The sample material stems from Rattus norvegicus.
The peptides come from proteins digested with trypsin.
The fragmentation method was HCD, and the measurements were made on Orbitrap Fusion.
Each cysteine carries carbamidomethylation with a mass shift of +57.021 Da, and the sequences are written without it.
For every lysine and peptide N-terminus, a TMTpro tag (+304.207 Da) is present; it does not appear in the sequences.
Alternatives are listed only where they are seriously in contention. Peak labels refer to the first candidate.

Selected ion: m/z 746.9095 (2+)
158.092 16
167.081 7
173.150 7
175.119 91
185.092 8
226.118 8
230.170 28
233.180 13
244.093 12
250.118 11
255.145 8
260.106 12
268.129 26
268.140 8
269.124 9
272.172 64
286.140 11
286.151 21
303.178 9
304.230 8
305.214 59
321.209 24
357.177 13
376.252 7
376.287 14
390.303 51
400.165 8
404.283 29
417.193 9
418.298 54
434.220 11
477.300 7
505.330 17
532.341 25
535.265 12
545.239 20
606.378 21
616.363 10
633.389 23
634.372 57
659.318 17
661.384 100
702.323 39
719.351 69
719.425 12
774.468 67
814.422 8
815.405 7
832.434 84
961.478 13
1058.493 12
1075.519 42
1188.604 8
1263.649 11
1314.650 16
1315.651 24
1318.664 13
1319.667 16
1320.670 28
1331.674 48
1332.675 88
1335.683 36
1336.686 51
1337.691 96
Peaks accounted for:
661.38 → b3
175.12 → y1
832.43 → y7
719.35 → y6
774.47 → b4
305.21 → whole tag
418.30 → b1
390.30 → a1
1075.52 → y9
702.32 → y6-NH3
268.13 → int. PST-H2O
532.34 → b2
633.39 → a3
286.15 → y2-NH3
545.24 → int. PSTMQ
158.09 → y1-NH3
961.48 → y8
357.18 → int. NEL
1058.49 → y9-NH3
260.11 → int. MQ
535.27 → y4
244.09 → int. NE
286.14 → int. PST
434.22 → y3
417.19 → y3-NH3
303.18 → y2
185.09 → int. PS
814.42 → y7-H2O
815.41 → y7-NH3
167.08 → int. PS-H2O
Interpretation: INELPSTMQR - 0.99
Modifications: only the fixed ones
Mass error: +0.3 ppm
Explained intensity: 53%
Neutral mass: 1491.804 Da
Order not shown by the fragments: P5-S6